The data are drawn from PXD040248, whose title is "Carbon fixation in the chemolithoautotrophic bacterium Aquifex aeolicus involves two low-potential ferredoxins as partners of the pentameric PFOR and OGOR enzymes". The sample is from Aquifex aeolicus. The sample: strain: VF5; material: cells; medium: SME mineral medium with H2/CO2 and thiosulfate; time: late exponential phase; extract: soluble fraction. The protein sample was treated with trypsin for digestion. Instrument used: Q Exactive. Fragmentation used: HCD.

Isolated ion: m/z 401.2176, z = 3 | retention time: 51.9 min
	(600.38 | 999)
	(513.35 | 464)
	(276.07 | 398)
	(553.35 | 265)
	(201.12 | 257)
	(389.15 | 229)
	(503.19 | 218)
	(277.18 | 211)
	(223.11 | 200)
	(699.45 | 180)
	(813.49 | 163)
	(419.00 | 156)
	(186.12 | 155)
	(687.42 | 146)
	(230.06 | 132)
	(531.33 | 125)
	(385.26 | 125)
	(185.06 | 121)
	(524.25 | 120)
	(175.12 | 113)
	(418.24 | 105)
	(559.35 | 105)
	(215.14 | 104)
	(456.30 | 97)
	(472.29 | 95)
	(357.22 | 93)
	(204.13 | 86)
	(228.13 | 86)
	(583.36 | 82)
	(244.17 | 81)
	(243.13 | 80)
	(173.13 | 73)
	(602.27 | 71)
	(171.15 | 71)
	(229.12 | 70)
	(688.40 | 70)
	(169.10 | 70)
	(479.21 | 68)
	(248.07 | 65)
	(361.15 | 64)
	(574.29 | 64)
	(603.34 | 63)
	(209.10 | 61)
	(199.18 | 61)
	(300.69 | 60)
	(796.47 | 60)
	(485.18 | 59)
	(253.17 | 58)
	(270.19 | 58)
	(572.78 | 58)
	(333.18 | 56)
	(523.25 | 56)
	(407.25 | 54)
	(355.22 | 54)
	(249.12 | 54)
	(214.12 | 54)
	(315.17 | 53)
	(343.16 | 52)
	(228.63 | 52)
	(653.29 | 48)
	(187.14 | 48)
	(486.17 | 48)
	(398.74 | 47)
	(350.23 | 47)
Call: C[+57.0215]DINVSIRPK
Estimated probability: 99%
Other candidates: none in contention
PTMs: carbamidomethylation on C1 | Chemical formula: C50H88N16O16S | Calculated monoisotopic mass: 1200.6285 Da | Precursor error: +2.1 ppm | Bonds covered: 6 of 9 | Taxon: Aquifex aeolicus | Order taken from the database: C1-D2, I7-R8, P9-K10
Peak labels:
244.17: y2
513.35: y4
600.38: y5
300.69: y5^2+
699.45: y6
350.23: y6^2+
813.49: y7
407.25: y7^2+
276.07: b2
389.15: b3
503.19: b4
602.27: b5
583.36: y5-NH3
796.47: y7-NH3
398.74: y7-NH3^2+
485.18: b4-H2O
486.17: b4-NH3
248.07: a2
361.15: a3
173.13: internal-SI-CO
186.12: internal-NV-CO
201.12: internal-SI
214.12: internal-NV
228.13: internal-IN
229.12: internal-DI
343.16: internal-DIN
357.22: internal-SIR